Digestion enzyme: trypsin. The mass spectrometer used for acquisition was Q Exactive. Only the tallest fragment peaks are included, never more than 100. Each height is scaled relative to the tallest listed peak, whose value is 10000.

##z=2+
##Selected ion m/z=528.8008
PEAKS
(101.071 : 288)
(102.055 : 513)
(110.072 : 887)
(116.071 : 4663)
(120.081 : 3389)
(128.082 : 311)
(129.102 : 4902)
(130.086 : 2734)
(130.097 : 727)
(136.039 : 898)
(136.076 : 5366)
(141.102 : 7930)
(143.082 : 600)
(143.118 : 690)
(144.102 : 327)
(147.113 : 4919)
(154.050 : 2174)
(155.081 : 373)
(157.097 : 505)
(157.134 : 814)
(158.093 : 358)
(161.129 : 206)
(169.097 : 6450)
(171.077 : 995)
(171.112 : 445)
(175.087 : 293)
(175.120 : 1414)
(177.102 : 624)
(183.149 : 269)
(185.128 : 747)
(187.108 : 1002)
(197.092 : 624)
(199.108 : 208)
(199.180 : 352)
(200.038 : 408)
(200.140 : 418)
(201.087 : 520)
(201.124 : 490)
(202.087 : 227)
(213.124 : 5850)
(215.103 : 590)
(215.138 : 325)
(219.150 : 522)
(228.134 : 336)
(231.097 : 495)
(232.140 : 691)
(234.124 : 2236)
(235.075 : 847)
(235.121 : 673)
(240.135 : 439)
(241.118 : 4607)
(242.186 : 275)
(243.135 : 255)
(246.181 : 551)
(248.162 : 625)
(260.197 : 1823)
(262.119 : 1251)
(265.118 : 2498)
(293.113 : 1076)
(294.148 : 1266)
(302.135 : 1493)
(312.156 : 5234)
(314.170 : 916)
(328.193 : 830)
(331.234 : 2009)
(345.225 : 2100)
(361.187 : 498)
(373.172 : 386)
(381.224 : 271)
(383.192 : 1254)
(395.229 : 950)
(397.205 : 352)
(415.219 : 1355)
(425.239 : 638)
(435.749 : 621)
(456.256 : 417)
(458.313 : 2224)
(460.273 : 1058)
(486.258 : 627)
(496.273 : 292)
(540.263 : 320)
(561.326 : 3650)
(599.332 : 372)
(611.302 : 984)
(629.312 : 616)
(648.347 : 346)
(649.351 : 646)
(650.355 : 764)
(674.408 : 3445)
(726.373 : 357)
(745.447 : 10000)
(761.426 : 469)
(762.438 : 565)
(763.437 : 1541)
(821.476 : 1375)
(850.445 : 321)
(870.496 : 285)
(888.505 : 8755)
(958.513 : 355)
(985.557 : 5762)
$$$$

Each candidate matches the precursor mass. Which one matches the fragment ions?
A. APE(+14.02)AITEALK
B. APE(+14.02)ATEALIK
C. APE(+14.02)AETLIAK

Answer: A (APE(+14.02)AITEALK).

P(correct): 0.90
Assigned peaks: 745.447 (y7), 888.505 (y8), 141.102 (a2), 169.097 (b2), 213.124 (PE(+14.02)-CO internal), 985.557 (y9), 312.156 (b3), 147.113 (y1), 129.102 (y1-H2O), 241.118 (PE(+14.02) internal), 561.326 (y5), 674.408 (y6), 130.086 (y1-NH3), 331.234 (y3), 260.197 (y2), 302.135 (TEA internal), 415.219 (AITE internal), 294.148 (b3-H2O), 383.192 (b4), 460.273 (y4), 187.108 (E(+14.02)A-CO internal), 314.170 (EAL internal), 157.134 (AI-CO internal), 185.128 (AI internal), 425.239 (PE(+14.02)AI internal), 197.092 (E(+14.02)A-H2O internal), 435.749 (y8-H2O^2), 215.103 (E(+14.02)A internal), 201.087 (EA internal), 102.055 (immonium E), 231.097 (TE internal), 726.373 (b7), 215.138 (IT internal), 496.273 (b5), 870.496 (y8-H2O), 242.186 (y2-H2O)